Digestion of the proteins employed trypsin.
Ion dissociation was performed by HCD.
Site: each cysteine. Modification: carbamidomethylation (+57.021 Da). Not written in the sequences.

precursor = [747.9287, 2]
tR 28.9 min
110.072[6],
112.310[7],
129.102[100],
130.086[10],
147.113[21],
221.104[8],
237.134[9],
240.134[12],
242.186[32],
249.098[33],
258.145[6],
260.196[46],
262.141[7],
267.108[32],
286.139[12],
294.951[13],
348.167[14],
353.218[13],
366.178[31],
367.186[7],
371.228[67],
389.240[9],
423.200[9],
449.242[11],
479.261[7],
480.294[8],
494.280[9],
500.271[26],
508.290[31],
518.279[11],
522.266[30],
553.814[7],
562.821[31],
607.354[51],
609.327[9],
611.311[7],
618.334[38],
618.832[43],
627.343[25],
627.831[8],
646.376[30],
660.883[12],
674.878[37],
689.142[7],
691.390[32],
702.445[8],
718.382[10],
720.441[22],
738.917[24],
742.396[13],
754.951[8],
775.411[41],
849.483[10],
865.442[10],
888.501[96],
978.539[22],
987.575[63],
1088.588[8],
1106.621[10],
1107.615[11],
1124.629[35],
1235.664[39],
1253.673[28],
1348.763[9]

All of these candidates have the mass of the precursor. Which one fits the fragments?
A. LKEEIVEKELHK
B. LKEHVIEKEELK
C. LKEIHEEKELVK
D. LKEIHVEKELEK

Chosen: B (LKEHVIEKEELK). Matching the b and y ions to the spectrum gives 11 for A, 25 for B, 10 for C and 18 for D.

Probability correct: 99%
Peak assignments:
mz,ion
110.072,Imm-H
129.102,y1-H2O
130.086,y1-NH3
147.113,y1
237.134,internal-HV
240.134,internal-KE-H2O
242.186,b2
249.098,internal-EH-H2O
258.145,internal-KE
260.196,y2
267.108,internal-EH
348.167,internal-EHV-H2O
353.218,b3-H2O
366.178,internal-EHV
371.228,b3
389.240,y3
479.261,internal-EHVI
480.294,b8-H2O++
500.271,y4-H2O
508.290,b4
518.279,y4
553.814,b9++
562.821,y9++
607.354,b5
609.327,b10-H2O++
618.334,b10++
618.832,y10-NH3++
627.343,y10++
646.376,y5
674.878,b11++
691.390,y11++
720.441,b6
738.917,parent-H2O++
775.411,y6
849.483,b7
888.501,y7
987.575,y8
1106.621,b9
1107.615,y9-NH3
1124.629,y9
1235.664,b10
1253.673,y10
1348.763,b11